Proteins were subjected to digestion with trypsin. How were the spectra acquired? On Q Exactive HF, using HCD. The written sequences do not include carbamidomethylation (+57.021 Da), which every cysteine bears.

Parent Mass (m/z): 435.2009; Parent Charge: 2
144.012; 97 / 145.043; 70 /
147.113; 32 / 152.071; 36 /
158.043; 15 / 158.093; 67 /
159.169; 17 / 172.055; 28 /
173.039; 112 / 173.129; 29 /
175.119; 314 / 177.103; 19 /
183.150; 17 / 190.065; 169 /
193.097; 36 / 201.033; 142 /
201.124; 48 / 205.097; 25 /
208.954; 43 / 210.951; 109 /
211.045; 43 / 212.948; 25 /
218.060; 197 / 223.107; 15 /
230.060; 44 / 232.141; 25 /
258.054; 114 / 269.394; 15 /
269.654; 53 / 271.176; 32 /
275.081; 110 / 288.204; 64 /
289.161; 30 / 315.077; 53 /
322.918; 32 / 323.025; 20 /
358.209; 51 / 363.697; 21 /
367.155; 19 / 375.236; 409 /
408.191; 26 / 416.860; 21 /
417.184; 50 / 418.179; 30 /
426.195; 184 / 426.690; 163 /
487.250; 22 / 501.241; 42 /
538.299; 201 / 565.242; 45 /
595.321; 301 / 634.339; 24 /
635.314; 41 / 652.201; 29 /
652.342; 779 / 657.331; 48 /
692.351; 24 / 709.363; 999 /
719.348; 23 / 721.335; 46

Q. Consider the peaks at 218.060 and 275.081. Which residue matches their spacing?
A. The gap comes to 57.021. The residue that fits is glycine (G), residue mass 57.021.

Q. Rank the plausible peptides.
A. CGGGYSLR 99%

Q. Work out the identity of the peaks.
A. y1-NH3 (158.093), int(SL-CO) (173.129), y1 (175.119), a2 (190.065), int(SL) (201.124), b2 (218.060), y4++ (269.654), y2-NH3 (271.176), b3 (275.081), y2 (288.204), y5-H2O++ (289.161), y3-NH3 (358.209), y3 (375.236), prec-H2O++ (426.195), prec-NH3++ (426.690), y4 (538.299), y5 (595.321), y6-NH3 (635.314), y6 (652.342), y7 (709.363)

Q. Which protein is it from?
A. Coagulation factor XIII B chain (F13b, Q07968), residues 365 to 372.

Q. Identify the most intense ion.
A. m/z 709.363, ion y7, the last 7 residues (GGGYSLR), charge 1+.

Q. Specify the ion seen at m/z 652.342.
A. At m/z 652.342: y6, corresponding to the last 6 residues (GGYSLR), charge 1+.

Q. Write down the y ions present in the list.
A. y1, y2, y3, y4, y5, y6 and y7.